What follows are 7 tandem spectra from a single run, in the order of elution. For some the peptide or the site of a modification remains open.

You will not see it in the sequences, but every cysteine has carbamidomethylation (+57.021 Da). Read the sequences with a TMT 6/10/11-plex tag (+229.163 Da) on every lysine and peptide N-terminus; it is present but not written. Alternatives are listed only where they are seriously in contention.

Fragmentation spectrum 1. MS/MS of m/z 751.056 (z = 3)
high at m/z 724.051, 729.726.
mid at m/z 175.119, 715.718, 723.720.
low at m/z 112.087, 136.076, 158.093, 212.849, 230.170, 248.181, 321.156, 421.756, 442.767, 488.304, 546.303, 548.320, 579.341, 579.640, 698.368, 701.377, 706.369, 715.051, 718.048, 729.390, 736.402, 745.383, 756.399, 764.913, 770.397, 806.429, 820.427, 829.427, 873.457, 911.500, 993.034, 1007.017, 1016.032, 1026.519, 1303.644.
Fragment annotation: 175.12 is y1, 548.32 is y4, 442.77 is b6^2+, 158.09 is y1-NH3, 321.16 is y2-NH3, 873.46 is y8-CH4SO, 1303.64 is y12-CH4SO, 706.37 is b12-NH3^2+, 770.40 is b13-NH3^2+, 729.73 is prec-CH4SO^3+, 745.38 is prec-NH3^3+, 112.09 is Imm-R-NH3, 136.08 is Imm-Y, 230.17 is tag ion
What it could be: {"SGRPTRPGFEGGQM(ox)PLYR": "60%", "none of these": "40%"}

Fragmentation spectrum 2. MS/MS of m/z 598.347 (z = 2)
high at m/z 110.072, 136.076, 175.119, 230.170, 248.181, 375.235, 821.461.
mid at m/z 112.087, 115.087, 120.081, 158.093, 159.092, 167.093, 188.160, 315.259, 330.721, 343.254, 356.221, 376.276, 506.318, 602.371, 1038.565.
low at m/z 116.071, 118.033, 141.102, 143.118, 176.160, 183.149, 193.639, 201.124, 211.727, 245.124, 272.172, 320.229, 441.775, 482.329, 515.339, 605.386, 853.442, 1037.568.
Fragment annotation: 175.12 is y1, 375.24 is y3, 853.44 is y7, 343.25 is b1, 506.32 is b2, 605.39 is b3, 821.46 is b5, 158.09 is y1-NH3, 245.12 is y2-NH3, 315.26 is a1, 112.09 is Imm-R-NH3, 136.08 is Imm-Y, 230.17 is tag ion
What it could be: {"LYVTDISR": "99%"}
Calculated mass: 1194.6811 Da; Explained intensity: 54%; Residues whose order the peaks leave open: T4-D5, I6-S7

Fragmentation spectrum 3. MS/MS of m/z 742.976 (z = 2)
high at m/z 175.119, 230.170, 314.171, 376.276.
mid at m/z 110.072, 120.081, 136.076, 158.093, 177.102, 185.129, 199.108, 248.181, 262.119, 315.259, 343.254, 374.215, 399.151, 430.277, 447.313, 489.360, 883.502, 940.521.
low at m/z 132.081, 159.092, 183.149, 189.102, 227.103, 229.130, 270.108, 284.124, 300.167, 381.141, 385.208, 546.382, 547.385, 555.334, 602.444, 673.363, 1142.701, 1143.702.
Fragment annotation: 376.28 is y1, 489.36 is y2, 602.44 is y3, 1142.70 is y8, 343.25 is b1, 555.33 is b3, 883.50 is b6, 315.26 is a1, 230.17 is tag ion, 1143.70 is y8 M+1
What it could be: {"LPDSQILLK": "99%"}
Calculated mass: 1483.9380 Da; Explained intensity: 36%; Residues whose order the peaks leave open: P2-D3, S4-I6

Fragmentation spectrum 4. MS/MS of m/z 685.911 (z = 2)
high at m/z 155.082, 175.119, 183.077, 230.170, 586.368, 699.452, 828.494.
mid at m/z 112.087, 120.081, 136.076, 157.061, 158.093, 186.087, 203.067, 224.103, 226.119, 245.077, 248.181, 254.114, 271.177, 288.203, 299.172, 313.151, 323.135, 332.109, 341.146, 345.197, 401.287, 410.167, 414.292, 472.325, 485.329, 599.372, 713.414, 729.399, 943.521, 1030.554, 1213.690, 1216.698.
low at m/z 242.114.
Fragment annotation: 175.12 is y1, 345.20 is b1, 729.40 is b5, 158.09 is y1-NH3, 112.09 is Imm-R-NH3, 230.17 is tag ion
What it could be: {"DLGVDLVVVGR": "65%", "none of these": "35%"}

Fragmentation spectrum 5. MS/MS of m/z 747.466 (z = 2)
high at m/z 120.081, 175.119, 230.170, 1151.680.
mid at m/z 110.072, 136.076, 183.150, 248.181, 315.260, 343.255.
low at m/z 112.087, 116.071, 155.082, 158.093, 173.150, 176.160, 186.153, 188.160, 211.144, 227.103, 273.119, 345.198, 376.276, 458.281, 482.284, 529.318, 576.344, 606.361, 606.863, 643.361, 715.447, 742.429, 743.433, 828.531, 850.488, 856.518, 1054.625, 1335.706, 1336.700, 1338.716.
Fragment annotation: 175.12 is y1, 715.45 is y7, 828.53 is y8, 1054.63 is y10, 1151.68 is y11, 576.34 is y11^2+, 343.26 is b1, 158.09 is y1-NH3, 315.26 is a1, 112.09 is Imm-R-NH3, 230.17 is tag ion
What it could be: {"LPPELTIVGVAR": "90%"}
Calculated mass: 1492.9180 Da; Explained intensity: 54%; Residues whose order the peaks leave open: P3-E4, T6-A11

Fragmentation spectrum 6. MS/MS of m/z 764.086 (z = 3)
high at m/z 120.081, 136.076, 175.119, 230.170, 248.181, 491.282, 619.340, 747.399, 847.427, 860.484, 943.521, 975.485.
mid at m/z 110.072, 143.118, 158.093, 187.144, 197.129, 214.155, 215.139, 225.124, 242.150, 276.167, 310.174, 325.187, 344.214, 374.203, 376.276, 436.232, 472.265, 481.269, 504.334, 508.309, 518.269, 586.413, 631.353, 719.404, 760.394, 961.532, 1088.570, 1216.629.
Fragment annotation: 175.12 is y1, 276.17 is y2, 518.27 is y4, 631.35 is y5, 760.39 is y6, 847.43 is y7, 975.49 is y8, 1088.57 is y9, 1216.63 is y10, 344.21 is b1, 491.28 is b2, 619.34 is b3, 747.40 is b4, 860.48 is b5, 961.53 is b6, 158.09 is y1-NH3, 943.52 is b6-H2O, 719.40 is a4, 187.14 is internal-IT-CO, 197.13 is internal-IT-H2O, 214.16 is internal-QI-CO, 215.14 is internal-IT, 242.15 is internal-QI, 120.08 is Imm-F, 230.17 is tag ion
What it could be: {"NFQQITLQLQSELNQTR": "99%"}
Calculated mass: 2289.2280 Da; Explained intensity: 73%; Residues whose order the peaks leave open: N14-Q15

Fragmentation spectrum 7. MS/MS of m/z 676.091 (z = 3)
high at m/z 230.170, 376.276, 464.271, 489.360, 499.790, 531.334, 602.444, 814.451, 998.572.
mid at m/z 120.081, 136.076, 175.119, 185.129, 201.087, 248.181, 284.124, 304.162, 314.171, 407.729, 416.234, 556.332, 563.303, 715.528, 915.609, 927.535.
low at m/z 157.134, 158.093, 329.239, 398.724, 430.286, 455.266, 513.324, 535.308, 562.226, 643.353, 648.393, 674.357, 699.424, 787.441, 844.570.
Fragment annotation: 376.28 is y1, 489.36 is y2, 602.44 is y3, 715.53 is y4, 844.57 is y5, 915.61 is y6, 329.24 is b1, 430.29 is b2, 531.33 is b3, 699.42 is b5, 814.45 is b6, 927.54 is b7, 998.57 is b8, 513.32 is b3-H2O, 157.13 is internal-LA-CO, 185.13 is internal-LA, 201.09 is internal-AE, 284.12 is internal-PAD, 314.17 is internal-IAE, 230.17 is tag ion
What it could be: {"VTTPADLAIAELILK": "99%"}
Calculated mass: 2025.2491 Da; Explained intensity: 65%; Residues whose order the peaks leave open: P4-A5

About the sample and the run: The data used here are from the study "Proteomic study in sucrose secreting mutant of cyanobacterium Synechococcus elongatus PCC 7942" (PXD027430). Species of origin: Synechococcus elongatus PCC 7942 = FACHB-805. Protein pellets digested with trypsin in ammonium bicarbonate/trifluoroethanol after TCEP/iodoacetamide; C18 StageTip cleanup; TMT labelling, pooled, SepPak cleanup; nanoLC C18 125 min gradient; Q Exactive HF-X, top-10 HCD. The sample: strain: PCC 7942. Peptides were produced with trypsin as the protease.